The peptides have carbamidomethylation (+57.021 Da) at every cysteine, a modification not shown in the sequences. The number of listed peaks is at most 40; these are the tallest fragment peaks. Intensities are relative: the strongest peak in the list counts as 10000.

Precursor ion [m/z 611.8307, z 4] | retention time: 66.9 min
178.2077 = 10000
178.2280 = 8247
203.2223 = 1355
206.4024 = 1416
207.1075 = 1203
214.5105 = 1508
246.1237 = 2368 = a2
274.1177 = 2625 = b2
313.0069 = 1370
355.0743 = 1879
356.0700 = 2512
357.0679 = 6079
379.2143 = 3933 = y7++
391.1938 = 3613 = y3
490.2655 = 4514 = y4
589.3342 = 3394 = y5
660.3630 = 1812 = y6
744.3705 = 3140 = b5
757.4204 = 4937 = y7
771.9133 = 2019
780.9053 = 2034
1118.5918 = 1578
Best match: LCK(gg)EVPNYK(gg)LITPAVVSER (confidence 35%)

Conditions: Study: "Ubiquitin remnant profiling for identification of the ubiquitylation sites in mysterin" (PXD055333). Organism: Homo sapiens. Sample conditions: strain: HEK293T; material: cells; genotype: mysterin wild type overexpression; extract: K-ε-GG ubiquitin remnant peptide enrichment. Enzyme: trypsin. Fragmentation by HCD; spectra measured on Orbitrap Fusion Lumos.